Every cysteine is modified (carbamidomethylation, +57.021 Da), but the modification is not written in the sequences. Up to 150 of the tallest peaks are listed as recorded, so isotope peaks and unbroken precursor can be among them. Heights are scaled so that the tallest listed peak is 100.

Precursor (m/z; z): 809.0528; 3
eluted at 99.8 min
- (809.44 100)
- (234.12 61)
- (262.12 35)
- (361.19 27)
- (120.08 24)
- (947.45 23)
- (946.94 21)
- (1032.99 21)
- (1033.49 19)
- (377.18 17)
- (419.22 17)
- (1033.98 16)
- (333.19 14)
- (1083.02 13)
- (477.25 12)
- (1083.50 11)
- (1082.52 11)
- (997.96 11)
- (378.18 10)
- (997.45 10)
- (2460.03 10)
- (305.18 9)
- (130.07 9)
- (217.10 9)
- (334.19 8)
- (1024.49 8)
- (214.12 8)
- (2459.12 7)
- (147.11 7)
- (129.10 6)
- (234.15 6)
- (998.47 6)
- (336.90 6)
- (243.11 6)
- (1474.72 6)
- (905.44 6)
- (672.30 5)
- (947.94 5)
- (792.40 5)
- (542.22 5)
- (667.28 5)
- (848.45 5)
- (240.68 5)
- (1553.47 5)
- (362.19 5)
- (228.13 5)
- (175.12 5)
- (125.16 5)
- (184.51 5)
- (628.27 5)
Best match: NFVATPDEQNRDLDMFINASK
Certainty: good
Alternatives: n/a
Calculated monoisotopic mass: 2424.1380 Da
Cleavages seen: 8 of 20
Species: Homo sapiens
Neutral mass: 2424.137 Da
Cleavage: one end was not made by the enzyme
Order not shown by the fragments: N1-F2, P6-I17
Fragment assignments: a2 234.12; b2 262.12; b3 361.19; immonium F 120.08; y16^2+ 946.94; y18^2+ 1032.99; y18^2+ M+1 1033.49; y4 419.22; y18^2+ M+2 1033.98; a3 333.19; y19^2+ M+1 1083.02; y19^2+ 1082.52; y17^2+ M+1 997.96; y17^2+ 997.45; y3 305.18; y18-NH3^2+ 1024.49; y1 147.11; y1-H2O 129.10; y2 234.15; int QN 243.11; y7-H2O 792.40; b3 M+1 362.19; int IN 228.13

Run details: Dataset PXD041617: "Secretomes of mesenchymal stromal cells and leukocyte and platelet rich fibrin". Organism of origin: Homo sapiens. Sample details: material: L-PRF conditioned medium; extract: conditioned medium, 3 kDa ultrafiltration. Protease for the digest: trypsin. Spectra from LTQ Orbitrap Elite, fragmentation method HCD.